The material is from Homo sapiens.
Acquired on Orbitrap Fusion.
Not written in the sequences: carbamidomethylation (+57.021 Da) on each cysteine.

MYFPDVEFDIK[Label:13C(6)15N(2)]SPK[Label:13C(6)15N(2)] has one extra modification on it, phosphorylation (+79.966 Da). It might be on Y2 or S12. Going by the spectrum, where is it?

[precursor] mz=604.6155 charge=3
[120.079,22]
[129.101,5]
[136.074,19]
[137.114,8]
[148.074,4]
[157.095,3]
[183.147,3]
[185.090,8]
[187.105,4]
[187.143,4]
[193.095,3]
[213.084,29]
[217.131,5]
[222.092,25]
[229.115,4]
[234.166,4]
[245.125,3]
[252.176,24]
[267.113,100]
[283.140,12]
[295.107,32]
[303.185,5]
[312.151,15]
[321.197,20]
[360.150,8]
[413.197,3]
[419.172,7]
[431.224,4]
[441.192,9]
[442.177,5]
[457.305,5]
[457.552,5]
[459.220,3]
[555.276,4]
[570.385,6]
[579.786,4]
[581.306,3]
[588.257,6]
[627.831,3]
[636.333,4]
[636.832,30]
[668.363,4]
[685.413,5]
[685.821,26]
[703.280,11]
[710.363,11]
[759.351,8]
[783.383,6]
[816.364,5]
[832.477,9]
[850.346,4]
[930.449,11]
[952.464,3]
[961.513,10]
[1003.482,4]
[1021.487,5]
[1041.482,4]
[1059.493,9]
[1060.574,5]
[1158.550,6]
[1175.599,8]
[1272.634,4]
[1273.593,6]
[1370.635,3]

There is a fit between b2 at 295.107, y11^2 at 685.821 and y7 at 930.449 and S12, and none between b2 at 295.107, y11^2 at 685.821 and y7 at 930.449 and Y2. The modification is assigned to S12: MYFPDVEFDIK[Label:13C(6)15N(2)]S[Phospho]PK[Label:13C(6)15N(2)].

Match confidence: very strong
What each peak is:
m/z 120.079: imm F
m/z 136.074: imm Y
m/z 137.114: y1-H2O
m/z 185.090: int(PD-CO)
m/z 213.084: int(PD)
m/z 217.131: int(FP-CO)
m/z 229.115: int(VE)
m/z 234.166: y2-H2O
m/z 245.125: int(FP)
m/z 252.176: y2
m/z 267.113: a2
m/z 295.107: b2
m/z 312.151: int(PDV)
m/z 321.197: y3-H3PO4
m/z 360.150: int(FPD)
m/z 419.172: y3
m/z 441.192: int(PDVE)
m/z 442.177: b3
m/z 457.305: y4-H3PO4
m/z 457.552: y11^3
m/z 459.220: int(FPDV)
m/z 555.276: y4
m/z 570.385: y5-H3PO4
m/z 579.786: y9^2
m/z 588.257: int(PDVEF)
m/z 636.832: y11-H3PO4^2
m/z 668.363: y5
m/z 685.413: y6-H3PO4
m/z 685.821: y11^2
m/z 703.280: int(PDVEFD)
m/z 710.363: y12-H3PO4^2
m/z 759.351: y12^2
m/z 783.383: y6
m/z 832.477: y7-H3PO4
m/z 930.449: y7
m/z 961.513: y8-H3PO4
m/z 1041.482: y8-H2O
m/z 1059.493: y8
m/z 1060.574: y9-H3PO4
m/z 1158.550: y9
m/z 1175.599: y10-H3PO4
m/z 1272.634: y11-H3PO4
m/z 1273.593: y10
m/z 1370.635: y11